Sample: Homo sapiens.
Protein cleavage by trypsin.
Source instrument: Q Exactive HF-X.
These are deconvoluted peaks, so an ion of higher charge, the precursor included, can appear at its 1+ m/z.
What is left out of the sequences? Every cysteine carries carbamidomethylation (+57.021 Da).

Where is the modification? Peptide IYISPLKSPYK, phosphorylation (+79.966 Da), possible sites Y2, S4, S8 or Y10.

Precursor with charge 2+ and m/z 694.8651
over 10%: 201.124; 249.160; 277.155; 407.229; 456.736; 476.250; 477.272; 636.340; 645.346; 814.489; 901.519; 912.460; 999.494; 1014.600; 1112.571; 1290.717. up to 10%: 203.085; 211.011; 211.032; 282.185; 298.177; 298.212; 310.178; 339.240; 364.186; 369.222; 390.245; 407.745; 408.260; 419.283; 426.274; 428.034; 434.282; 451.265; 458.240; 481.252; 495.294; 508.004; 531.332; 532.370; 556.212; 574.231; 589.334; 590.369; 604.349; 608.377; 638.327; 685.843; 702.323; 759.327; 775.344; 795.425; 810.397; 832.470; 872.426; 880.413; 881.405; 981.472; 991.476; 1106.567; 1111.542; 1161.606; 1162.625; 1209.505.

What is seen for y2 at 310.178 and y3 at 407.229 fits S8 and does not fit Y10. Take y7²⁺ at 456.736, b4 at 477.272 and y7 at 912.460: this evidence fits S8 and not S4. Looking at b2 at 277.155, y7 at 912.460 and y8 at 999.494, the match is with S8, not with Y2. The peptide is IYISPLKS[Phospho]PYK; the site is S8.

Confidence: almost certain, 99%
Fragment assignments: {"y2 +YK": 310.178, "y3 +P": 407.229, "y4 +S[Phospho]": 574.231, "y5 +K": 702.323, "y7 +PL": 912.460, "y7²⁺": 456.736, "y8 +S": 999.494, "y9 +I": 1112.571, "y10²⁺ +Y": 638.327, "b2 +IY": 277.155, "b3 +I": 390.245, "b4 +S": 477.272, "b7²⁺ +PLK": 408.260, "y4-H3PO4": 476.250, "y4-H2O": 556.212, "y5-H3PO4": 604.349, "y7-H3PO4": 814.489, "y7-H3PO4²⁺": 407.745, "y8-H3PO4": 901.519, "y8-H2O": 981.472, "y8-H3PO4²⁺": 451.265, "y9-H3PO4": 1014.600, "y10-H3PO4²⁺": 589.334, "a2": 249.160, "int(IS)": 201.124, "int(ISP)": 298.177, "int(PLK)": 339.240, "int(YIS)": 364.186, "int(SPLK)": 426.274}